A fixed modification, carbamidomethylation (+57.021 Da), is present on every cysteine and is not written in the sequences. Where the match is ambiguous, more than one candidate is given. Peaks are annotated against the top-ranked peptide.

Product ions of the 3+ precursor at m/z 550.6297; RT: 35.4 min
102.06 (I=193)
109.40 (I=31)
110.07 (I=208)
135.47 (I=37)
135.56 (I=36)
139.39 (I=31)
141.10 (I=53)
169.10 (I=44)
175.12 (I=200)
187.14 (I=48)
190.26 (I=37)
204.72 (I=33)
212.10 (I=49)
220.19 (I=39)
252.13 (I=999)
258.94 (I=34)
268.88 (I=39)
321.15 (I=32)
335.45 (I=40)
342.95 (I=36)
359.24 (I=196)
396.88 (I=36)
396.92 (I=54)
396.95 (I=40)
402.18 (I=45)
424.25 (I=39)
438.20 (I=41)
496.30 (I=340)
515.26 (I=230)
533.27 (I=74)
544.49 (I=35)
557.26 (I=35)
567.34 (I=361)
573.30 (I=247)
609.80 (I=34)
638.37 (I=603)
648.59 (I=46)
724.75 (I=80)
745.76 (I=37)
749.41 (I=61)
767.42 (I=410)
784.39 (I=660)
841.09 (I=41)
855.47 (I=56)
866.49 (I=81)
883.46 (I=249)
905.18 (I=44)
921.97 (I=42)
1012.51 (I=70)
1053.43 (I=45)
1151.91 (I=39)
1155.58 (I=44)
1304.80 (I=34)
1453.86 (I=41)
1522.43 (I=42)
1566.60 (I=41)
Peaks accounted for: y1 +R at 175.12; y3 +LA at 359.24; y4 +H at 496.30; y5 +A at 567.34; y6 +A at 638.37; y7 +E at 767.42; y8 +V at 866.49; b5 at 573.30; b7 +PN at 784.39; b8 +V at 883.46; b9 +E at 1012.51; y7-H2O at 749.41; b10-H2O²⁺ at 533.27; a2 at 187.14; a8 at 855.47; PN internal at 212.10; immonium E at 102.06; immonium H at 110.07
Best candidate: TLRDSPNVEAAHLAR 99%
Mods: none
Theoretical neutral mass: 1648.8645 Da
Mass error: +1.7 ppm
Matched intensity: 60%
Taxon: Homo sapiens
Precursor neutral mass: 1648.867 Da

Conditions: Material from Homo sapiens was analysed. Recorded for this sample: strain: U2OS; material: cells; method: Q Exactive HF; fraction: F2. Proteins were cut into peptides with trypsin. Precursors were fragmented using HCD.